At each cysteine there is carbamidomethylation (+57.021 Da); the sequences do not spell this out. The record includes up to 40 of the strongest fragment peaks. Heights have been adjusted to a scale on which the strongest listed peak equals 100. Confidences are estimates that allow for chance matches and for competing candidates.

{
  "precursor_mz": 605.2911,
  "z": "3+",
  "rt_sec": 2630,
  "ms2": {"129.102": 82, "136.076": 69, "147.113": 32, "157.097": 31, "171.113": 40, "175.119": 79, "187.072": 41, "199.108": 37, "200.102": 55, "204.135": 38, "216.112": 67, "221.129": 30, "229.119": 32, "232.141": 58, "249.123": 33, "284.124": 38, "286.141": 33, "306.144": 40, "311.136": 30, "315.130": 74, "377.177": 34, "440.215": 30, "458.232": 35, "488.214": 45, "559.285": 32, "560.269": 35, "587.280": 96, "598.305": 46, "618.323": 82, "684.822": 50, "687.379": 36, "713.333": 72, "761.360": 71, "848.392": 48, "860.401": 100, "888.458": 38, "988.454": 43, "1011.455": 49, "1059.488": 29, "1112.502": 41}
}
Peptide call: ADQLQAGAAQFDTNAHR
Est. probability: 99%
Error: +0.6 ppm
Matched intensity: 30%
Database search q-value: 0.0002
Neutral mass: 1812.851 Da
Residues whose order the peaks leave open: A1-D2, L4-A8, T13-H16
Marked peaks: y7+ (860.401) | y1+ (175.119) | b3+ (315.130) | y6+ (713.333) | internal-AGA (200.102) | y13-H2O++ (684.822) | y5+ (598.305) | y8+ (988.454) | b2+ (187.072) | y9+ (1059.488)

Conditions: The protease here was trypsin. Instrument used: Q Exactive HF-X. Fragmentation used: HCD.